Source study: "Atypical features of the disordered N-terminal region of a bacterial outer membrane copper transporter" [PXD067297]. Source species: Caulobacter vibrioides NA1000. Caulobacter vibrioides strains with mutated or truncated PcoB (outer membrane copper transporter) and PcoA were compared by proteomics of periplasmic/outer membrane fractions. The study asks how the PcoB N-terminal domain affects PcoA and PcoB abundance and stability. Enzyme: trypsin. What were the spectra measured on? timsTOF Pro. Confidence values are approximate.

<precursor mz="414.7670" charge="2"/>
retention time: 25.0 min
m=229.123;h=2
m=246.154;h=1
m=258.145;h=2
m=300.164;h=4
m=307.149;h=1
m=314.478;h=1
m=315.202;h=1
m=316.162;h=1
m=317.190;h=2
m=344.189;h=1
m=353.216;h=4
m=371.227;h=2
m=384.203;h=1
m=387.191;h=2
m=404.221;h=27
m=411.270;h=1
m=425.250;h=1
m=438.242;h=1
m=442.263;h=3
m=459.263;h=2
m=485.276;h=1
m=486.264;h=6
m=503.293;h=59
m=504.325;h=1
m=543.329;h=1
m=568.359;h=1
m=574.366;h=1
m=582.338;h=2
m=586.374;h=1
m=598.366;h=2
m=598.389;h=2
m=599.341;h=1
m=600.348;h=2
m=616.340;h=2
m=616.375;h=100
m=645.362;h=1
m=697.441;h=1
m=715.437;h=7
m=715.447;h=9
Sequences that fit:
#1 IVIVSAAR, probability 99%
Modifications: none | Explained intensity: 83% | Bond coverage: 6 of 7 | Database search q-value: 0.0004 | Protein match: Acetyl-CoA acetyltransferase (CCNA_00544, A0A0H3C5Q0) | Position in protein: 4-11 | Species: Caulobacter vibrioides | Measured neutral mass: 827.519 Da | Termini: one end was not made by the enzyme | Order not fixed by the main ion series: A7-R8
Peak labels:
- y2, 246.154
- int(VSA), 258.145
- y3-NH3, 300.164
- y3, 317.190
- int(IVSA), 371.227
- y4-NH3, 387.191
- y4, 404.221
- y5-H2O, 485.276
- y5-NH3, 486.264
- y5, 503.293
- y6-H2O, 598.366
- y6-NH3, 599.341
- y6, 616.375
- y7-H2O, 697.441
- y7, 715.447